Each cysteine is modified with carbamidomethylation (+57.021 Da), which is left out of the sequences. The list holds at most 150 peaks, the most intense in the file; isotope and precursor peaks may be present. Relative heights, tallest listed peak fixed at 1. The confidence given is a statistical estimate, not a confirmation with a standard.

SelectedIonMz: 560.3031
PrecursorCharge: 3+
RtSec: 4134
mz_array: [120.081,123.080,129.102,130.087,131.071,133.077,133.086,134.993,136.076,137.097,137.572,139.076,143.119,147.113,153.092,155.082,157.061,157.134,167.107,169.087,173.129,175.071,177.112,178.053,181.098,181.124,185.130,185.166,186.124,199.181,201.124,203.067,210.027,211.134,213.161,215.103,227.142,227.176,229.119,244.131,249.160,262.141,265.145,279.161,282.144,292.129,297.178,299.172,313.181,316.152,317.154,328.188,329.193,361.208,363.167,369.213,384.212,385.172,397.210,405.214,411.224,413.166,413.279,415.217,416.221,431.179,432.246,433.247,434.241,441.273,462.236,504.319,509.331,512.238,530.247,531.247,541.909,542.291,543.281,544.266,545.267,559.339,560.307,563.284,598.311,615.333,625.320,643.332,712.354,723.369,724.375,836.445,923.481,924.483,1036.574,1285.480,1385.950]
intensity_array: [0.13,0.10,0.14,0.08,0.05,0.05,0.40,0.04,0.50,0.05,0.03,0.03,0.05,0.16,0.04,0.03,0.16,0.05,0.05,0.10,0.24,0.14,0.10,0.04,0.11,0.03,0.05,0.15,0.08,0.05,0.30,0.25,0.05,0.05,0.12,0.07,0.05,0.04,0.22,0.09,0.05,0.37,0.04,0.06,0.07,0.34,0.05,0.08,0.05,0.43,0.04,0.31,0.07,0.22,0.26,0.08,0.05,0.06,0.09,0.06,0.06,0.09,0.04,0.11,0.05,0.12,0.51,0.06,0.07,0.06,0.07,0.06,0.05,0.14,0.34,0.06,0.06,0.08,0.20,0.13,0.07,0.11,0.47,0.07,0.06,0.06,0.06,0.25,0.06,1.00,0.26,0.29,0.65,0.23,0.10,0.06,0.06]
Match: SDLVDLLSLYQAVDK
Assignment confidence: almost certain
Modifications: none
Molecular formula: C75H123N17O26
Intensity explained: 70%
Bonds covered: 12 of 14
Protein: homocitrate synthase (FUG_LOCUS133263, A0A4E9DSD2)
Taxon: Gibberella zeae
Peak labels:
y1 +K	147.11
y2 +D	262.14
y3 +V	361.21
y4 +A	432.25
y6 +YQ	723.37
y7 +L	836.45
y8 +S	923.48
y9 +L	1036.57
b2 +SD	203.07
b3 +L	316.15
b4 +V	415.22
b5 +D	530.25
b6 +L	643.33
y1-18	129.10
y1-17	130.09
y2-18	244.13
y5-18	542.29
y5-17	543.28
b4-18	397.21
b5-18	512.24
b6-18	625.32
a2	175.07
a6	615.33
internal LS-28	173.13
internal LV-28	185.17
internal LL-28	199.18
internal LS	201.12
internal LV	213.16
internal VD	215.10
internal LL	227.18
internal DL	229.12
internal YQ	292.13
internal QAV	299.17
internal DLV	328.19
internal YQA	363.17
internal LYQ	405.21
internal LVDL	441.27
internal YQAV	462.24
Y immonium	136.08
b3 iso1	317.15
internal DLV iso1	329.19
b4 iso1	416.22
y4 iso1	433.25
b5 iso1	531.25
y6 iso1	724.38
y8 iso1	924.48

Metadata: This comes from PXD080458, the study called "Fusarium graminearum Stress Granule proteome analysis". The sample was obtained from Fusarium graminearum. Sample details: extract: stress granule-enriched fraction. Digestion: trypsin. Instrument | Q Exactive.